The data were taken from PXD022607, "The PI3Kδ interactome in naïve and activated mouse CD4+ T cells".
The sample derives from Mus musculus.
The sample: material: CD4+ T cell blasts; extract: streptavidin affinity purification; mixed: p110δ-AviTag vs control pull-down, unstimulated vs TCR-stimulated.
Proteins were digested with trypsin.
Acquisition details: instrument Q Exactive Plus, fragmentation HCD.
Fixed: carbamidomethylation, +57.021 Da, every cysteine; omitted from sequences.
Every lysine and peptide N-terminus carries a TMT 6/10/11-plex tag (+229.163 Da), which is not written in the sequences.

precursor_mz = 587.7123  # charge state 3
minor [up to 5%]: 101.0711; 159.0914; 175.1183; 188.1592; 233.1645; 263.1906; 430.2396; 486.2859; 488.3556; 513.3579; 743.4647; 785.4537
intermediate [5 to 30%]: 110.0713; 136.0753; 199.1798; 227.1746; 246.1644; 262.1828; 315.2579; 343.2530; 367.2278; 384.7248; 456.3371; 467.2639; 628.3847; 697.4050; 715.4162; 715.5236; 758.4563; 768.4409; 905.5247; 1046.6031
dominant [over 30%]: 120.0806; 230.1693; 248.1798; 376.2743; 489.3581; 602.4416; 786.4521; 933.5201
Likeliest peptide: IIGDSAFLLILK [high]
Modifications: only the fixed ones
Theoretical neutral mass: 1760.1217 Da
Mass error: -3.8 ppm
Share of listed intensity explained: 83%
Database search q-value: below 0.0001
Order not shown by the fragments: none
Interpreted peaks: 120.0806 (imm. F); 199.1798 (internal-LL-CO); 227.1746 (internal-LL); 230.1693 (cleaved tag); 315.2579 (a1); 343.2530 (b1); 376.2743 (y1); 456.3371 (b2); 489.3581 (y2); 513.3579 (b3); 602.4416 (y3); 628.3847 (b4); 697.4050 (b5-H2O); 715.4162 (b5); 715.5236 (y4); 758.4563 (a6); 768.4409 (b6-H2O); 786.4521 (b6); 905.5247 (a7); 933.5201 (b7); 1046.6031 (b8)